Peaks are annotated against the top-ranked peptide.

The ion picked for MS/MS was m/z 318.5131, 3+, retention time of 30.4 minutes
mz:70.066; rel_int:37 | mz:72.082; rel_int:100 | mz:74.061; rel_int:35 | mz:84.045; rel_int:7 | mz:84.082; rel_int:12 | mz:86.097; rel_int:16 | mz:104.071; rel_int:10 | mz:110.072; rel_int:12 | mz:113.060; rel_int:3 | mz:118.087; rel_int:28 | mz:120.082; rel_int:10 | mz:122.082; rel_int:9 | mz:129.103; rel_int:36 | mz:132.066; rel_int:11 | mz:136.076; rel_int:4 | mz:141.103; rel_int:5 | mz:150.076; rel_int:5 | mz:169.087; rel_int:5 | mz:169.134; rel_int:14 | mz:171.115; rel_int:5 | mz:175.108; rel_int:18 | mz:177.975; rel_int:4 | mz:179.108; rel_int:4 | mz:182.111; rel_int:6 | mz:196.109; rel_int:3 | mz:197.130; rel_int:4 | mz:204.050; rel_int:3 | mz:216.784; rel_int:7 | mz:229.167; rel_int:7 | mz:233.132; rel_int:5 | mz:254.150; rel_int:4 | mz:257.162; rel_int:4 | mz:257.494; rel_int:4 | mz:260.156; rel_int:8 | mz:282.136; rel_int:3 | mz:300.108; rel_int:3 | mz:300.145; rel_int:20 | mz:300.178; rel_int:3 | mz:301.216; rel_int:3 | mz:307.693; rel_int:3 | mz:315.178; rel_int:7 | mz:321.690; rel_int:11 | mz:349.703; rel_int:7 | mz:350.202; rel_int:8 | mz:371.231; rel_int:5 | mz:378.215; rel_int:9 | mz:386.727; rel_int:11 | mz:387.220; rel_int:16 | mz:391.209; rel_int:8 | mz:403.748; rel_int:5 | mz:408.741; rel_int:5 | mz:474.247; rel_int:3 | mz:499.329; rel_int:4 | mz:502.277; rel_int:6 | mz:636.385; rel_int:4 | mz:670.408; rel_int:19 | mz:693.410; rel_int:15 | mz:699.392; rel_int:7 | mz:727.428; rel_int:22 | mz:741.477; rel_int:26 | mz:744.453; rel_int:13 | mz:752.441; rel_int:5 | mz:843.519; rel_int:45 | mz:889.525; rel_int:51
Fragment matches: 118.087 [y1 +V], 175.108 [y2 +G], 371.231 [y4 +PV], 499.329 [y5 +K], 636.385 [y6 +H], 693.410 [y7 +G], 403.748 [y8++ +L], 197.130 [b2-CH4SO], 254.150 [b3-CH4SO], 300.145 [b3-H2O], 391.209 [b4-CH4SO], 233.132 [a2], 70.066 [imm P], 72.082 [imm V], 84.082 [imm K-NH3], 86.097 [imm L/I], 110.072 [imm H]
Proposed peptides:
1. M[Oxidation]LGHKPVGV - confident, 99%
Modifications: oxidation on M1 | Calculated mass: 952.5164 Da | Error: +1.1 ppm | Bonds covered: 7 of 8 | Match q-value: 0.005 | Neutral mass: 952.517 Da | Residues whose order the peaks leave open: P6-V7

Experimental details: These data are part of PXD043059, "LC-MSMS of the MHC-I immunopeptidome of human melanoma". The biological source of the sample is Homo sapiens. The sample: extract: MHC class I immunoprecipitated peptides. The peptides went into the measurement without being digested by a protease. Instrument used: orbitrap.